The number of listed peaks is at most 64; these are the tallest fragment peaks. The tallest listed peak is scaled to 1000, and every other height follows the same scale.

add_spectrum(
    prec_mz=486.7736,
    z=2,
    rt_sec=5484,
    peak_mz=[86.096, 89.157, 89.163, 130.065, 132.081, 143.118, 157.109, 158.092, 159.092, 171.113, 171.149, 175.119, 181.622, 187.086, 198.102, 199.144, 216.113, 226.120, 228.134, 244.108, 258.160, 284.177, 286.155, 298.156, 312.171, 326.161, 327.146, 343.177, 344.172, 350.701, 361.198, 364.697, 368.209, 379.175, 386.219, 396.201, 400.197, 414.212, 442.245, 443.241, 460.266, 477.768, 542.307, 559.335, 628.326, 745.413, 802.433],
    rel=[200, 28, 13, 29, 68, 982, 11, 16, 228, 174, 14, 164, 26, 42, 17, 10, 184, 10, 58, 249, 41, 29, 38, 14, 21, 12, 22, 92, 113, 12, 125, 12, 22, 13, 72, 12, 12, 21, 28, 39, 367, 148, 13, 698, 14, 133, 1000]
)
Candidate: GIGWVVWR
Match confidence: almost certain
Molecular formula: C48H69N13O9; Intensity explained: 93%; Measured neutral mass: 971.533 Da; Specificity: one end was not made by the enzyme; Order not fixed by the main ion series: G1-I2
Marked peaks:
| m/z | ion |
|---|---|
| 175.119 | y1 |
| 361.198 | y2 |
| 460.266 | y3 |
| 559.335 | y4 |
| 745.413 | y5 |
| 802.433 | y6 |
| 171.113 | b2 |
| 228.134 | b3 |
| 414.212 | b4 |
| 157.109 | y1-H2O |
| 158.092 | y1-NH3 |
| 344.172 | y2-NH3 |
| 443.241 | y3-NH3 |
| 542.307 | y4-NH3 |
| 364.697 | y5-NH3²⁺ |
| 396.201 | b4-H2O |
| 143.118 | a2 |
| 386.219 | a4 |
| 477.768 | precursor-H2O²⁺ |
| 171.149 | internal VV-CO |
| 199.144 | internal VV |
| 216.113 | internal GW-CO |
| 244.108 | internal GW |
| 258.160 | internal WV-CO |
| 286.155 | internal WV |
| 343.177 | internal GWV |
| 442.245 | internal GWVV |
| 86.096 | imm(L/I) |
| 159.092 | imm(W) |

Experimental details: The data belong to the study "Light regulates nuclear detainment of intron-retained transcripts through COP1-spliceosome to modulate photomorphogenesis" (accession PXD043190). Taxonomy: Arabidopsis thaliana. Conditions of this sample: genotype: DCS2 overexpression (YFP tag); treatment: immunoprecipitation bait DCS2 (YFP tag). The enzyme used for digestion was trypsin. MS2 spectra: HCD, acquired on Orbitrap Fusion.